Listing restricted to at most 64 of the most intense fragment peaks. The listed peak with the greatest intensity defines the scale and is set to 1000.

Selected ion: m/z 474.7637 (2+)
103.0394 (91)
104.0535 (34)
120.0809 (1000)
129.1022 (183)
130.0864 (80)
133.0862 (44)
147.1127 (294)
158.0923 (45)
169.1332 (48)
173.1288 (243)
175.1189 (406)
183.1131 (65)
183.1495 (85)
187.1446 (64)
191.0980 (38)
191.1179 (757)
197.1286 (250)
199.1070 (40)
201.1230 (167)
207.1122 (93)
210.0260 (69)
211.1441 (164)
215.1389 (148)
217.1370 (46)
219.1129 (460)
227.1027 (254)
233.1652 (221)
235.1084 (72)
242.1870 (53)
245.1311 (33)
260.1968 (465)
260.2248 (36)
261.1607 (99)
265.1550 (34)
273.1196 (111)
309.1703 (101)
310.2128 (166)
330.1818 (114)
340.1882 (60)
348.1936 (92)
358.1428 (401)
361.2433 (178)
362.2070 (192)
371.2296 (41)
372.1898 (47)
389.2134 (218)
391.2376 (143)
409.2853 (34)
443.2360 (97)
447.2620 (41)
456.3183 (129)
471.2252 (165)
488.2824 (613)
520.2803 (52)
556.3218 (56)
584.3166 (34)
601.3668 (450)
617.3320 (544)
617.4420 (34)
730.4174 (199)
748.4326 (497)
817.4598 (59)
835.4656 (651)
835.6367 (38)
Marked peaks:
imm(M) 104.0535
imm(F) 120.0809
y1-H2O 129.1022
y1-NH3 130.0864
y1 147.1127
a2 191.1179
b2 219.1129
y2-H2O 242.1870
y2 260.1968
y5++ 309.1703
internal-LPE 340.1882
internal-PEM 358.1428
y3 391.2376
internal-LPEM 471.2252
y4 520.2803
y5 617.3320
y6 730.4174
Possible identities:
* AFLPEMIK, 99%
Molecular formula: C45H73N9O11S
Precursor error: -2.3 ppm
Share of listed intensity explained: 43%
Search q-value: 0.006
Residues whose order the peaks leave open: A1-F2

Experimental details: Source organism: Dreissena rostriformis bugensis. Experimental condition: material: digestive gland. Enzymatic digestion was performed using trypsin. Data acquired on Q Exactive HF-X.